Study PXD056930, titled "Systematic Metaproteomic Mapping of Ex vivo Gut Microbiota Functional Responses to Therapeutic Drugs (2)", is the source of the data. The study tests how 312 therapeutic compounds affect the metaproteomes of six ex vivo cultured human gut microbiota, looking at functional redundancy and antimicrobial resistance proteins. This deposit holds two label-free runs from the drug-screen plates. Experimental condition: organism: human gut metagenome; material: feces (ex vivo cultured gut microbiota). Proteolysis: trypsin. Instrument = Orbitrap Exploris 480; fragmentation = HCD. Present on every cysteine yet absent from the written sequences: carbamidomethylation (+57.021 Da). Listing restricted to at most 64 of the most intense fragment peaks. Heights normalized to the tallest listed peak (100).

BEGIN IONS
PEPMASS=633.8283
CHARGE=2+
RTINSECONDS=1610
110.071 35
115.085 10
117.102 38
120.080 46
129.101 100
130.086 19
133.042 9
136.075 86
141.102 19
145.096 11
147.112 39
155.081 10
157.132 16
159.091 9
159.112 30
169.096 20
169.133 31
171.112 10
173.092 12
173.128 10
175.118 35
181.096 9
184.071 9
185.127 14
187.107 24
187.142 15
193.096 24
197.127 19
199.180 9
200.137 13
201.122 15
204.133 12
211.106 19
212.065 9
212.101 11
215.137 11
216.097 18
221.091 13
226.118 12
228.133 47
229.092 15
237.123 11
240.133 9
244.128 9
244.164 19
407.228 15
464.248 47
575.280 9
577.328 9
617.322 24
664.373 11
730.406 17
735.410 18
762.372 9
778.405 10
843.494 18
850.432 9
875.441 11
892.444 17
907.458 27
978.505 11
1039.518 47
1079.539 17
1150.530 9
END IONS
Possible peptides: {"VQFNNSIGPYK": "firm"}
Chemical formula: C58H87N15O17
Theoretical neutral mass: 1265.6404 Da
Precursor mass error: +1.3 ppm
Explained intensity: 41%
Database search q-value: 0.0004
Annotated peaks:
imm. F: 120.080
y1-H2O+: 129.101
y1-NH3+: 130.086
imm. Y: 136.075
y1+: 147.112
a2+: 200.137
b2-NH3+: 211.106
b2+: 228.133
y3+: 407.228
y4+: 464.248
y10-H2O++: 575.280
y5+: 577.328
y7+: 778.405
y8+: 892.444
y9+: 1039.518
y10-NH3+: 1150.530